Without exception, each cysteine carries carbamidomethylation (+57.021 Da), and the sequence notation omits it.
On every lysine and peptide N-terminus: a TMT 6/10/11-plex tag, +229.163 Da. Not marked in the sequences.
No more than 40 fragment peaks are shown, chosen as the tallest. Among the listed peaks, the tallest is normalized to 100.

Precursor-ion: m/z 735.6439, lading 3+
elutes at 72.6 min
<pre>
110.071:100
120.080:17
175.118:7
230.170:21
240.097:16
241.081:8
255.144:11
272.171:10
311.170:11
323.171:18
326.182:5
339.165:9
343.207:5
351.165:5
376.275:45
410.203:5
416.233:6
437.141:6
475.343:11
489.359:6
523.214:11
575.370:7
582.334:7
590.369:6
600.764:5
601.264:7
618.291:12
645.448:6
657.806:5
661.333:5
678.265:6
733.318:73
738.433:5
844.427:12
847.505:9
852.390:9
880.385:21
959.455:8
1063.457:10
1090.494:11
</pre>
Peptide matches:
1) GESDDFHMDFDS[+79.9663]AVAPR (99%)
Formula: C88[13C]4H135N23[15N]O35PS | Theoretical neutral mass: 2203.9085 Da | Explained intensity: 60% | Bond coverage: 7 of 16 | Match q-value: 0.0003 | Observed mass: 2203.910 Da | Residues whose order the peaks leave open: G1-E2, S3-D4, H7-V14
Peak annotations:
<pre>
110.071:100 Imm-H
120.080:17 Imm-F
175.118:7 y1+
230.170:21 cleaved tag
240.097:16 ?
241.081:8 ?
255.144:11 y2-NH3+
272.171:10 y2+
311.170:11 ?
323.171:18 ?
326.182:5 y3-NH3+
339.165:9 ?
343.207:5 y3+
351.165:5 ?
376.275:45 ?
410.203:5 ?
416.233:6 b2+
437.141:6 ?
475.343:11 ?
489.359:6 ?
523.214:11 ?
575.370:7 ?
582.334:7 y6-H3PO4+
590.369:6 ?
600.764:5 ?
601.264:7 ?
618.291:12 b4+
645.448:6 ?
657.806:5 ?
661.333:5 ?
678.265:6 ?
733.318:73 b5+
738.433:5 ?
844.427:12 y8-H3PO4+
847.505:9 ?
852.390:9 a6+
880.385:21 b6+
959.455:8 y9-H3PO4+
1063.457:10 ?
1090.494:11 y10-H3PO4+
</pre>

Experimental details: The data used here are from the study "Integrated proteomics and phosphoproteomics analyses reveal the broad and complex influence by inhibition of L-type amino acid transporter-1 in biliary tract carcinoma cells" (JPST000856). The biological material was derived from Homo sapiens. Sample details: strain: KKU-213; material: biliary tract cancer cells; extract: IMAC phosphopeptide enrichment. Cleaved with trypsin. Mass spectrometer used: Q Exactive.